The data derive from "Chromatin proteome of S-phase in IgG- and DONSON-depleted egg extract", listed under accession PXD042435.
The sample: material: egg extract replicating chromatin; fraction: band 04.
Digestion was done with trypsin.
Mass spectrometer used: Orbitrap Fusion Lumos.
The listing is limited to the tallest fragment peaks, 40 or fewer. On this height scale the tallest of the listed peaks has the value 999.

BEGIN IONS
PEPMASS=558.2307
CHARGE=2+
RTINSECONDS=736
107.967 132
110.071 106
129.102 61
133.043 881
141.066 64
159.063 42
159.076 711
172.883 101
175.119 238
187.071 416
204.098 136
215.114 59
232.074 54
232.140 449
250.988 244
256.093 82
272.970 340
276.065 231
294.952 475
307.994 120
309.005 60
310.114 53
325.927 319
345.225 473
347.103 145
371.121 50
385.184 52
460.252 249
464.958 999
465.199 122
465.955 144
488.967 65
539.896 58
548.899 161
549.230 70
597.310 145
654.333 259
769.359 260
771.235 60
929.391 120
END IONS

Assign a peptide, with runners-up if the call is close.
DAC[+57.0215]DGHDIGR
P(correct): 99%

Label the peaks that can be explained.
175.119 [y1 +R] | 232.140 [y2 +G] | 345.225 [y3 +I] | 460.252 [y4 +D] | 597.310 [y5 +H] | 654.333 [y6 +G] | 769.359 [y7 +D] | 385.184 [y7^2] | 929.391 [y8 +C[+57.0215]] | 465.199 [y8^2] | 187.071 [b2 +DA] | 347.103 [b3 +C[+57.0215]] | 771.235 [b7] | 215.114 [y2-NH3] | 159.076 [a2] | 549.230 [p-H2O^2] | 232.074 [internal AC[+57.0215]] | 276.065 [internal C[+57.0215]D] | 310.114 [internal DGH] | 110.071 [imm H] | 133.043 [imm C(cam)]

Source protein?
MGC83295 protein (nup205.S, Q642R6), residues 1483 to 1492; number of other genes with the same peptide: 2.